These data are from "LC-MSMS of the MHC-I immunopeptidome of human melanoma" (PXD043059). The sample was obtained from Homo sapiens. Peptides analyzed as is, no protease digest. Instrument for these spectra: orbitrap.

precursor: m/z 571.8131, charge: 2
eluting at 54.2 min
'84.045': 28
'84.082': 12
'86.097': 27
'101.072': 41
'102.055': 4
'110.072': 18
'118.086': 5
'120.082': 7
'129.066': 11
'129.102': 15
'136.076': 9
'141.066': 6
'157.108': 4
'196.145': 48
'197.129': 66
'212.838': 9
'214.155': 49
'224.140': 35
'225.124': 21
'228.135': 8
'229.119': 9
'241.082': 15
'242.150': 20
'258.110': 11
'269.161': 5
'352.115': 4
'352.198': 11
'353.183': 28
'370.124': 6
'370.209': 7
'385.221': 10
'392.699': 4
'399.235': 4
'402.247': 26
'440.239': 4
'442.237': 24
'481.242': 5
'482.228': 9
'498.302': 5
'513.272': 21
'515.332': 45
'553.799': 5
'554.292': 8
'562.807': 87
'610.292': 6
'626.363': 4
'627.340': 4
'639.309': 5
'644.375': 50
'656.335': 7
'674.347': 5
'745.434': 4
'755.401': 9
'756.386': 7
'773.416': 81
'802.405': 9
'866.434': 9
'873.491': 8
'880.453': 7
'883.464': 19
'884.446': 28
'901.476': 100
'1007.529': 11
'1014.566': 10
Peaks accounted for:
- y1+, 118.09
- y3+, 402.25
- y4+, 515.33
- y5+, 644.38
- y6+, 773.42
- y7+, 901.48
- y8+, 1014.57
- b2+, 242.15
- b3+, 370.21
- b8++, 513.27
- y2-H2O+, 228.14
- y2-NH3+, 229.12
- y3-NH3+, 385.22
- y4-NH3+, 498.30
- y5-H2O+, 626.36
- y5-NH3+, 627.34
- y6-H2O+, 755.40
- y6-NH3+, 756.39
- y7-H2O+, 883.46
- y7-NH3+, 884.45
- y7-H2O++, 442.24
- b2-H2O+, 224.14
- b2-NH3+, 225.12
- b3-H2O+, 352.20
- b3-NH3+, 353.18
- b4-H2O+, 481.24
- b4-NH3+, 482.23
- b7-NH3+, 880.45
- b7-H2O++, 440.24
- b8-H2O+, 1007.53
- a1+, 101.07
- a2+, 214.16
- prec-H2O++, 562.81
- int. QE, 258.11
- int. ELR, 399.24
- imm E-H2O, 84.05
- imm L/I, 86.10
- imm E, 102.06
Candidate peptides:
1) QLQEELRQV	99%
Modified residues: none | Elemental formula: C48H83N15O17 | Calculated monoisotopic mass: 1141.6091 Da | Share of listed intensity explained: 74% | Bond coverage: 7 of 8 | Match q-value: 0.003 | From protein: Mitotic spindle assembly checkpoint protein MAD1 (MAD1L1, Q9Y6D9) | Protein positions: 368-376 | Organism: Homo sapiens | Precursor neutral mass: 1141.612 Da